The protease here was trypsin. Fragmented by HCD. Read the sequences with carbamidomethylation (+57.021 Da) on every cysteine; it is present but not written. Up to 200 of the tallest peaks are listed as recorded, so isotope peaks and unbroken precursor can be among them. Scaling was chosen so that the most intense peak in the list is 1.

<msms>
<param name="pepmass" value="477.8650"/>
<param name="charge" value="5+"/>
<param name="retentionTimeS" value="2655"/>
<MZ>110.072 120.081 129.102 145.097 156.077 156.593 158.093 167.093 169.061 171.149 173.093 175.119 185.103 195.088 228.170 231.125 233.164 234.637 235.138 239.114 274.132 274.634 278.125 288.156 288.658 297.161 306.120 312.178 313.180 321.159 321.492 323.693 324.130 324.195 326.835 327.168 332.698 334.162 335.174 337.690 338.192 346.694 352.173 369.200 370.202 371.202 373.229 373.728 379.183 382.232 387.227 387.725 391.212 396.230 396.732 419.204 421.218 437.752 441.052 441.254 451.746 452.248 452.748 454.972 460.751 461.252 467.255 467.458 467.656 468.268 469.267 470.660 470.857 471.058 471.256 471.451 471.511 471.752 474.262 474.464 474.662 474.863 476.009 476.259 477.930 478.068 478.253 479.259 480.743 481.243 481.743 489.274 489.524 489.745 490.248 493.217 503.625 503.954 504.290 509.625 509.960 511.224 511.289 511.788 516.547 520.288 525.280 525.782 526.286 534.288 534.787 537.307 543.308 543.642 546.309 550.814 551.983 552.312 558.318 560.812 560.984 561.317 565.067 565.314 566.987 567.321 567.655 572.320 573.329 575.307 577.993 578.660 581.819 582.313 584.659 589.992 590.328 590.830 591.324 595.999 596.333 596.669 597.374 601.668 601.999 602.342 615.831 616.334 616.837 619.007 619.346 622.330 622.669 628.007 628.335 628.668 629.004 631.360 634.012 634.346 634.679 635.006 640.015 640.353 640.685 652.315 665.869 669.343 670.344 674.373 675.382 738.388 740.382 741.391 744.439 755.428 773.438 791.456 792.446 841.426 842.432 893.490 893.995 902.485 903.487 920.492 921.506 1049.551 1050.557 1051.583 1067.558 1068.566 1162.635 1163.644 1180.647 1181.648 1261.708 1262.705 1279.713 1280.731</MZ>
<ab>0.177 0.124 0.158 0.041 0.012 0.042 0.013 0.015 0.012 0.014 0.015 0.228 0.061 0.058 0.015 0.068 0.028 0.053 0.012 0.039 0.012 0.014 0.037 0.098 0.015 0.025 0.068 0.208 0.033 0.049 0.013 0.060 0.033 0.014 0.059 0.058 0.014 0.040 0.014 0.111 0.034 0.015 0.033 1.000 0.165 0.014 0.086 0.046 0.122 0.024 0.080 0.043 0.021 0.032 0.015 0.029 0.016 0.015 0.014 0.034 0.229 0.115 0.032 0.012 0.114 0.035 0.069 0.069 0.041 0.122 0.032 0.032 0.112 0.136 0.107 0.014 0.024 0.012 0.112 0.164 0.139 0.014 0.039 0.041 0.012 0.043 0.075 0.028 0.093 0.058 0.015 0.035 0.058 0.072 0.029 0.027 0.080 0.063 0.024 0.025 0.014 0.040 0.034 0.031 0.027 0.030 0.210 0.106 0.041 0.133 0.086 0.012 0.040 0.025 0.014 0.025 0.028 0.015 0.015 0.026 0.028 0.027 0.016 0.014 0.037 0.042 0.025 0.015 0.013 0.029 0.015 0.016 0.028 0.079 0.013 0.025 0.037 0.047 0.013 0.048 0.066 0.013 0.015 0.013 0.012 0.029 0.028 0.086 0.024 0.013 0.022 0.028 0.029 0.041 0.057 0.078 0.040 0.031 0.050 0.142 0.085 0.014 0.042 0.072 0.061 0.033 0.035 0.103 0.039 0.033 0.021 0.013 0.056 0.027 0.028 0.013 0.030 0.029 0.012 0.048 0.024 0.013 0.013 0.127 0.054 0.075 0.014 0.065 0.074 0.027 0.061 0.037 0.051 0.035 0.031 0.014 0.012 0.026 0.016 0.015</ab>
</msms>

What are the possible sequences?
- EGHLRVVEFLVKHTASNVGHR | secure, 99%

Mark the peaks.
110.07 = imm(H); 120.08 = imm(F); 145.10 = int TA-CO; 156.59 = y2++; 158.09 = y1-NH3; 167.09 = int GH-CO; 169.06 = b2-H2O; 173.09 = int TA; 175.12 = y1; 185.10 = y3++; 195.09 = int GH; 228.17 = int VK; 234.64 = y4++; 235.14 = y4++ 13C; 239.11 = int HT; 288.16 = b5-H2O++; 288.66 = b5-H2O++ 13C; 297.16 = b5++; 306.12 = b3-H2O; 312.18 = y2; 313.18 = y2 13C; 324.13 = b3; 326.84 = y9+++; 327.17 = y9+++ 13C; 335.17 = y6++; 337.69 = b6-H2O++; 338.19 = b6-H2O++ 13C; 346.69 = b6++; 352.17 = y3-NH3; 369.20 = y3; 370.20 = y3 13C; 371.20 = y3 13C2; 387.23 = b7-H2O++; 387.73 = b7-H2O++ 13C; 396.23 = b7++; 396.73 = b7++ 13C; 419.20 = b4-H2O; 421.22 = y8++; 451.75 = b8-H2O++; 452.25 = b8-H2O++ 13C; 452.75 = b8-H2O++ 13C2; 460.75 = b8++; 461.25 = b8++ 13C; 468.27 = y4; 469.27 = y4 13C; 474.26 = parent-H2O^5; 474.46 = parent-NH3^5; 474.66 = parent-NH3^5 13C; 474.86 = parent-NH3^5 13C2; 480.74 = y9-H2O++; 481.24 = y9-H2O++ 13C; 481.74 = y9-H2O++ 13C2; 489.27 = y13+++; 489.75 = y9++; 490.25 = y9++ 13C; 525.28 = b9-H2O++; 525.78 = b9-H2O++ 13C; 526.29 = b9-H2O++ 13C2; 534.29 = b9++; 534.79 = b9++ 13C; 565.31 = y15+++; 575.31 = b5-H2O; 581.82 = b10-H2O++; 582.31 = y5; 590.83 = b10++; 631.36 = b11-H2O++; 640.02 = b17+++; 640.35 = b17+++ 13C; 640.69 = b17+++ 13C2; 652.32 = y6-NH3; 669.34 = y6; 670.34 = y6 13C; 674.37 = b6-H2O; 675.38 = b6-H2O 13C; 740.38 = y7; 741.39 = y7 13C; 773.44 = b7-H2O; 791.46 = b7; 841.43 = y8; 842.43 = y8 13C; 893.49 = b16-H2O++; 894.00 = b16-H2O++ 13C; 920.49 = b8; 1049.55 = b9-H2O; 1050.56 = b9-H2O 13C; 1067.56 = b9; 1068.57 = b9 13C; 1162.64 = b10-H2O; 1163.64 = b10-H2O 13C; 1180.65 = b10; 1181.65 = b10 13C; 1261.71 = b11-H2O; 1279.71 = b11

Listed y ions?
y1, y2, y3, y4, y5, y6, y7, y8, y9, y13 and y15.

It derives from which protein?
Cyclin-dependent kinase 4 inhibitor C (CDKN2C, P42773), residues 113 to 133.

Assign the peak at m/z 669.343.
It is y6 at m/z 669.343: the last 6 residues (SNVGHR), charge 1+.

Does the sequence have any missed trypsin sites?
Cleavage was missed after R5 and K12, for a total of 2.